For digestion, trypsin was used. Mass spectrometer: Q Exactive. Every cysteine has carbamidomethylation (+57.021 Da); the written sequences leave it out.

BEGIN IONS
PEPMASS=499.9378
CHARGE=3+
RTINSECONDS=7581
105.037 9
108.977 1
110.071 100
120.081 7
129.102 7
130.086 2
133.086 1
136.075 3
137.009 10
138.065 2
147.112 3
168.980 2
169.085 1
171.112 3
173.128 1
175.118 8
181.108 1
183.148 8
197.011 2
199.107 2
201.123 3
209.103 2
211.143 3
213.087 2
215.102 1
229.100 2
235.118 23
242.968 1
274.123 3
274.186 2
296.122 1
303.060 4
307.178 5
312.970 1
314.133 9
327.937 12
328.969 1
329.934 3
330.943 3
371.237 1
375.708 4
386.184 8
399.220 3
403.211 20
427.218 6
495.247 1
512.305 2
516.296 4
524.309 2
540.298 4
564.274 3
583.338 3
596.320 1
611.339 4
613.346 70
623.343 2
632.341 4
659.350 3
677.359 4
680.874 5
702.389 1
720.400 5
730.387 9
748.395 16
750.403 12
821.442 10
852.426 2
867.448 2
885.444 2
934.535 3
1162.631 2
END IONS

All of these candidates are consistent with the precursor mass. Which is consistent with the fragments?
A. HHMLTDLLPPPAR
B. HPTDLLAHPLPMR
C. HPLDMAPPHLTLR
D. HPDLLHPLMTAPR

Chosen: B (HPTDLLAHPLPMR). Matched b and y ions by option: 3 for A, 18 for B, 4 for C and 4 for D.

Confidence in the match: 0.99
Annotation: immonium H 110.071, y5 613.346, b2 235.118, y3 403.211, b7 748.395, y6 750.403, y7 821.442, b7-H2O 730.387, int PTD 314.133, int PL-CO 183.148, y3-NH3 386.184, y1 175.118, int PTDL 427.218, a7 720.400, y5^2+ 307.178, y12^2+ 680.874, int PTDLLA 611.339, y11^2+ 632.341, b6 677.359, y4 516.296, y6^2+ 375.708, int PTDLL 540.298, y8 934.535, b6-H2O 659.350, int PL 211.143, b5 564.274, int PT-CO 171.112, int AH 209.103, y9^2+ 524.309, b8 885.444, y10 1162.631, y11-H2O^2+ 623.343, b8-H2O 867.448, int PM 229.100, int PT 199.107, int PTD-H2O 296.122, y5-NH3 596.320, int AH-CO 181.108